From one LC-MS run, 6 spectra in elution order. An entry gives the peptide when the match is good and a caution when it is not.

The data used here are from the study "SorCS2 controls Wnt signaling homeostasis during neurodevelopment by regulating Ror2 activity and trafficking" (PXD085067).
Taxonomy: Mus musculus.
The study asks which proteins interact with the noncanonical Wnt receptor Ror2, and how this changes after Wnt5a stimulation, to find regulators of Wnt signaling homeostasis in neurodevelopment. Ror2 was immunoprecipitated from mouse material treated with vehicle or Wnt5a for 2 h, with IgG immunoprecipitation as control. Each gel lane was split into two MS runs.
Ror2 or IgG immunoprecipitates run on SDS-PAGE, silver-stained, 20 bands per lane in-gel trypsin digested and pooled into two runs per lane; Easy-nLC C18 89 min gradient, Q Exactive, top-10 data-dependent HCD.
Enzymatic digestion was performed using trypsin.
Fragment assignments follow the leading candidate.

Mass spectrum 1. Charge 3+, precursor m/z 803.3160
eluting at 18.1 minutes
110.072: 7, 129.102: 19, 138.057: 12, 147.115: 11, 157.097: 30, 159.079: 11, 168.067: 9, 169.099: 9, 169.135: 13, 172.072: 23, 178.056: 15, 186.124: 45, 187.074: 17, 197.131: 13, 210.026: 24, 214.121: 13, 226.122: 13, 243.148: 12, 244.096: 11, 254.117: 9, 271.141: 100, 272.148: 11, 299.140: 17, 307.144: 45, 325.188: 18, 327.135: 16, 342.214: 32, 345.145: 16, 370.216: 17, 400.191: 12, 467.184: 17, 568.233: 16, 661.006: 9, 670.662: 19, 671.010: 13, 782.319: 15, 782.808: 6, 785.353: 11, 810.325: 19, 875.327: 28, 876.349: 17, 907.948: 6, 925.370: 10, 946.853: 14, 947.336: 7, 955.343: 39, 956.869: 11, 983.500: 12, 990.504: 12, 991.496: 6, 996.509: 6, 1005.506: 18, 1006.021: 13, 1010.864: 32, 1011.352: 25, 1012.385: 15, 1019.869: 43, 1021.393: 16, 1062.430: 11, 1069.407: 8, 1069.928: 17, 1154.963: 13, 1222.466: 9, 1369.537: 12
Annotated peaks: 147.115 -> y1; 307.144 -> y2; 810.325 -> y6; 875.327 -> y14^2+; 955.343 -> y15^2+; 1019.869 -> y16^2+; 1069.407 -> y17^2+; 157.097 -> b2; 271.141 -> b3; 1010.864 -> y16-H2O^2+; 1011.352 -> y16-NH3^2+; 254.117 -> b3-NH3; 129.102 -> a2; 243.148 -> a3; 110.072 -> H immonium
Shortlist: {"VGNVEC[Carbamidomethyl]GEGHFC[Carbamidomethyl]HDNQTC[Carbamidomethyl]C[Carbamidomethyl]K": "90%"}
Error: +2.6 ppm
Backbone bonds with an ion: 8 of 19
Protein match: Progranulin (Grn, P28798)
Taxon: Mus musculus
Precursor neutral mass: 2406.926 Da
Residues the ladder does not order: V1-G2, G7-D14, N15-C18

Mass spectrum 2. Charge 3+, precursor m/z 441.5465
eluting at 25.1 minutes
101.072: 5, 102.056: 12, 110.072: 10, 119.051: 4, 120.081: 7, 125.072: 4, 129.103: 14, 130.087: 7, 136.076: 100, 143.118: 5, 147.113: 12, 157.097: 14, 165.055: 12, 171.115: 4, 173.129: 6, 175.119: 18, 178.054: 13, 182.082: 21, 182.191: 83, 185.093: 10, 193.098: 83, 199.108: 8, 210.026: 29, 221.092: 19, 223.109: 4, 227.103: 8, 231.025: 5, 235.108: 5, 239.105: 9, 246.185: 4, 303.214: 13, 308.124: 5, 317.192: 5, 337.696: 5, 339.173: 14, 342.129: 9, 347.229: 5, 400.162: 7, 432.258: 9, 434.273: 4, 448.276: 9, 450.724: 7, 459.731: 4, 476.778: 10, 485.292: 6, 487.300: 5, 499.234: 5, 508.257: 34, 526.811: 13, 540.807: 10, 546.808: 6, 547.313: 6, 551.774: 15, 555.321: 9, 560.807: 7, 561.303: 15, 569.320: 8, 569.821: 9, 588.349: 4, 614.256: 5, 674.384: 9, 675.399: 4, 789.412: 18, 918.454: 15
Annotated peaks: 175.119 -> y1; 303.214 -> y2; 432.258 -> y3; 561.303 -> y4; 674.384 -> y5; 337.696 -> y5^2+; 789.412 -> y6; 918.454 -> y7; 459.731 -> y7^2+; 508.257 -> y8^2+; 339.173 -> y8^3+; 551.774 -> y9^2+; 221.092 -> b2; 308.124 -> b3; 450.724 -> y7-H2O^2+; 193.098 -> a2; 157.097 -> internal SP-CO; 185.093 -> internal SP; 199.108 -> internal PE-CO; 227.103 -> internal PE; 342.129 -> internal PED; 102.056 -> E immonium; 136.076 -> Y immonium
Shortlist: {"GYSPEDLEEKR": "99%"}
Error: +2.0 ppm
Backbone bonds with an ion: 9 of 10
Protein match: Gem-associated protein 6 (Gemin6, Q9CX53)
Taxon: Mus musculus
Precursor neutral mass: 1321.618 Da
Residues the ladder does not order: G1-Y2
Further peaks fit a co-eluting peptide: DFHVDEQTTVK (3+, m/z 440.21): 147.113 -> y1; 347.229 -> y3; 400.162 -> b3; 448.276 -> y4; 499.234 -> b4; 614.256 -> b5

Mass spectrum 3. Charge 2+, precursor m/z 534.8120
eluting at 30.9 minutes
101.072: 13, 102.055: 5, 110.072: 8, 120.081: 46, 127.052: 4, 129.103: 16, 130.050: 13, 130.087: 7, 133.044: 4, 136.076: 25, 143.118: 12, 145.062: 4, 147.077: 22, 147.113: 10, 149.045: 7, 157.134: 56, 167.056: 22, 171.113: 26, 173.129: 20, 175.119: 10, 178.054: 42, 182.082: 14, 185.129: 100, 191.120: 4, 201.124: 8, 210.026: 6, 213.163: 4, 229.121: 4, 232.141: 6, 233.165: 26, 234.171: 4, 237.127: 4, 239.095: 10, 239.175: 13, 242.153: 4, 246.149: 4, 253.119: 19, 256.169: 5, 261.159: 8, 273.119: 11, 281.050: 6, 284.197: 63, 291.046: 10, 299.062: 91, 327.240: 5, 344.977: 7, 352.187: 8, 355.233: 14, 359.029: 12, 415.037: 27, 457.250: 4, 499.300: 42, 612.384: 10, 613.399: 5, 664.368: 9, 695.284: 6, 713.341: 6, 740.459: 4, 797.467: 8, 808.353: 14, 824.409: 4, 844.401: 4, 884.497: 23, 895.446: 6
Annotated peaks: 175.119 -> y1; 232.141 -> y2; 499.300 -> y5; 612.384 -> y6; 797.467 -> y8; 884.497 -> y9; 185.129 -> b2; 157.134 -> a2; 273.119 -> internal SGQ; 101.072 -> Q immonium
Shortlist: {"ALSGQLPAVGR": "99%"}
Error: +0.7 ppm
Backbone bonds with an ion: 6 of 10
Protein match: Autophagy-related protein 13 (Atg13, Q91YI1)
Taxon: Mus musculus
Precursor neutral mass: 1067.609 Da
Residues the ladder does not order: A1-L2, G4-Q5, P7-V9

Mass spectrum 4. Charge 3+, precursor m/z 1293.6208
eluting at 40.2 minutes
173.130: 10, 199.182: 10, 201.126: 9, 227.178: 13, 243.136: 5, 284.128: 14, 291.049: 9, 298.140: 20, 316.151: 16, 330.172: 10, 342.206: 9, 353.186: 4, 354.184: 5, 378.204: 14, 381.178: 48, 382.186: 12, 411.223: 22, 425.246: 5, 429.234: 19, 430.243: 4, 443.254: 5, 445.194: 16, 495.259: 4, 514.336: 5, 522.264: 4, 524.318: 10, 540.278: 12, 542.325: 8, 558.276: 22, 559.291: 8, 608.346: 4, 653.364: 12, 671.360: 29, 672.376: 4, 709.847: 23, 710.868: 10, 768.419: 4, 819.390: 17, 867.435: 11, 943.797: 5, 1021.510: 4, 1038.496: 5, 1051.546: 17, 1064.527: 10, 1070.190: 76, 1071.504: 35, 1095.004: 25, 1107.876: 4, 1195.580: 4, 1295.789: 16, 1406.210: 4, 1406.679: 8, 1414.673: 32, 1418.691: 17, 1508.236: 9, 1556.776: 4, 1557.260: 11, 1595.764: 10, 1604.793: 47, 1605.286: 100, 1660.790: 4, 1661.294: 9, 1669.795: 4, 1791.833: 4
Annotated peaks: 378.204 -> y4; 819.390 -> y9; 1418.691 -> y14; 709.847 -> y14^2+; 867.435 -> y17^2+; 1095.004 -> y21^2+; 1414.673 -> y28^2+; 227.178 -> b2; 342.206 -> b3; 429.234 -> b4; 542.325 -> b5; 671.360 -> b6; 768.419 -> b7; 1051.546 -> b10; 1595.764 -> y32-H2O^2+; 1660.790 -> y33-NH3^2+; 411.223 -> b4-H2O; 524.318 -> b5-H2O; 653.364 -> b6-H2O; 199.182 -> a2; 284.128 -> internal PGE; 298.140 -> internal LDS-H2O; 316.151 -> internal LDS; 381.178 -> internal EPPG; 445.194 -> internal DSLE; 1661.294 -> y33-NH3^2+ isotope
Shortlist: {"LLDSLEPPGEPGPSTSIPENDTVDGREEKPAASDSSGK": "90%"}
Error: +1.7 ppm
Backbone bonds with an ion: 12 of 37
Protein match: TFG protein (Tfg, Q9Z1A1)
Taxon: Mus musculus
Precursor neutral mass: 3877.841 Da
Residues the ladder does not order: P8-E10, P11-I17, P18-D21, T22-D24, G25-K29, P30-D34, S35-K38

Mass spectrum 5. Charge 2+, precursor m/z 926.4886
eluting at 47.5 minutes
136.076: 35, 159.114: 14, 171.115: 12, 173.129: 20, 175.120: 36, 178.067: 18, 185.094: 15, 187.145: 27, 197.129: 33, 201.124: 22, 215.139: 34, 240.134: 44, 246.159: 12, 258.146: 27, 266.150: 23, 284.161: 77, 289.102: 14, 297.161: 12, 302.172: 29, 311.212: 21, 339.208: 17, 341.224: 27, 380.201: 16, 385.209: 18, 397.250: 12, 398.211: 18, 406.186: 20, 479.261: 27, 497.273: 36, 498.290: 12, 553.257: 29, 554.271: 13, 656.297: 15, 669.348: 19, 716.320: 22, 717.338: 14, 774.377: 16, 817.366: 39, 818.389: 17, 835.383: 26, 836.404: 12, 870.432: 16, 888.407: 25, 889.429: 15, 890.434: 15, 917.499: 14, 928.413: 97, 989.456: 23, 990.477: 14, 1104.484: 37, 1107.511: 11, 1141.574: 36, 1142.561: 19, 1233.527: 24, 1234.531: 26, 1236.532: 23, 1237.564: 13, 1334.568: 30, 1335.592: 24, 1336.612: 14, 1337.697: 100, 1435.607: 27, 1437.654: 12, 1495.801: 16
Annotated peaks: 175.120 -> y1; 1141.574 -> y10; 1337.697 -> y12; 669.348 -> y12^2+; 258.146 -> b3; 240.134 -> b3-H2O; 339.208 -> b4-H2O; 497.273 -> b6-H2O; 284.161 -> internal TLS-H2O; 302.172 -> internal TLS; 136.076 -> Y immonium
Shortlist: {"VGTVGTPVGTLTLSC[Carbamidomethyl]AYR": "60%"}
Precursor neutral mass: 1850.963 Da

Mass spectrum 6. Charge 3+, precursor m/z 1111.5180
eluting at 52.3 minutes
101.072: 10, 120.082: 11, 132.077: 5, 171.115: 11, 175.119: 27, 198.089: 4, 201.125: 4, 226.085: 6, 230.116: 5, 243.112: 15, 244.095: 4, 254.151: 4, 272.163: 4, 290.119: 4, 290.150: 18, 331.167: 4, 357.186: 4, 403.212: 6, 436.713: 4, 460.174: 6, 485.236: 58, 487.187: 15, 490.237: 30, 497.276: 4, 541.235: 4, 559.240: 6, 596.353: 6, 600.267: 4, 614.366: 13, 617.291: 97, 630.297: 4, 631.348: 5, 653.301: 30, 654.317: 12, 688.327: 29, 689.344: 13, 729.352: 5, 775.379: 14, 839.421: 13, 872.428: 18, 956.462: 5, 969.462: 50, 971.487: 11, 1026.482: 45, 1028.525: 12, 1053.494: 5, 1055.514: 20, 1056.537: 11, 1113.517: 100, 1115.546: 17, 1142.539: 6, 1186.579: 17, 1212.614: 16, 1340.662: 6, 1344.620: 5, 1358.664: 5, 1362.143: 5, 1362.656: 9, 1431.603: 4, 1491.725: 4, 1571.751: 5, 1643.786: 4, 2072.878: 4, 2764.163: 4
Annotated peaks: 175.119 -> y1; 290.150 -> y2; 617.291 -> y5; 688.327 -> y6; 872.428 -> y8; 436.713 -> y8^2+; 969.462 -> y9; 485.236 -> y9^2+; 1026.482 -> y10; 1113.517 -> y11; 1340.662 -> y13; 243.112 -> b2; 487.187 -> b4; 600.267 -> b5; 956.462 -> b8; 1055.514 -> b9; 1344.620 -> b12; 226.085 -> b2-NH3; 1643.786 -> b15-H2O; 244.095 -> internal QD; 254.151 -> internal GLT-H2O; 272.163 -> internal GLT; 290.119 -> internal MSA; 101.072 -> Q immonium; 120.082 -> F immonium
Shortlist: {"NQDEINKNVMSAFGLTDDQVSGPPSAPTEDR": "99%"}
Error: +1.8 ppm
Backbone bonds with an ion: 15 of 30
Protein match: TFG protein (Tfg, Q9Z1A1)
Taxon: Mus musculus
Precursor neutral mass: 3331.532 Da
Residues the ladder does not order: N1-Q2, D3-E4, N6-N8, M10-A12, F13-D18, Q19-V20, P24-S25, P27-E29